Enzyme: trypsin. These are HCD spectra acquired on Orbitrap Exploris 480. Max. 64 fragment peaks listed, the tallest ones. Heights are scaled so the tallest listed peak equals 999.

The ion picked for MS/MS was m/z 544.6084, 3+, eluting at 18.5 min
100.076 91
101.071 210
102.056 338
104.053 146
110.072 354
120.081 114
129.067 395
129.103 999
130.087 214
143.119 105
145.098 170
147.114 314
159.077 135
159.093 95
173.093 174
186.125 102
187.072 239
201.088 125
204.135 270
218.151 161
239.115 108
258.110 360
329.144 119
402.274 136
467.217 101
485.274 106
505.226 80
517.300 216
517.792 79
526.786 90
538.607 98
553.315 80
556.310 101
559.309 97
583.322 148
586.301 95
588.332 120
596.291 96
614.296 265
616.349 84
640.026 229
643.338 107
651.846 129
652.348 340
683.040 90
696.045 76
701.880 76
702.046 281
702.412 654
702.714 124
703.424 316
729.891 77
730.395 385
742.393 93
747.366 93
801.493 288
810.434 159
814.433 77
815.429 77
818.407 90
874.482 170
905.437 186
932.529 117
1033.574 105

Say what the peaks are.
* 147.114 = y1 +K
* 204.135 = y2 +G
* 505.226 = y5 +DAD
* 747.366 = y7 +NK
* 818.407 = y8 +A
* 905.437 = y9 +S
* 239.115 = b2 +HT
* 614.296 = b5 +LDF
* 129.103 = y1-H2O
* 130.087 = y1-NH3
* 186.125 = y2-H2O
* 596.291 = b5-H2O
* 586.301 = a5
* 538.607 = precursor-H2O³⁺
* 110.072 = imm(H)
* 120.081 = imm(F)

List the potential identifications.
1) HTLDFLSANKDADGK (99%)

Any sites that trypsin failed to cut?
The count is 1, after K10.

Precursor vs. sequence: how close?
By calculation the m/z is 544.6056, which means an error of +5.1 ppm.

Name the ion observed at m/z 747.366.
The annotation at m/z 747.366 is y7, which stands for the last 7 residues (NKDADGK), charge 1+.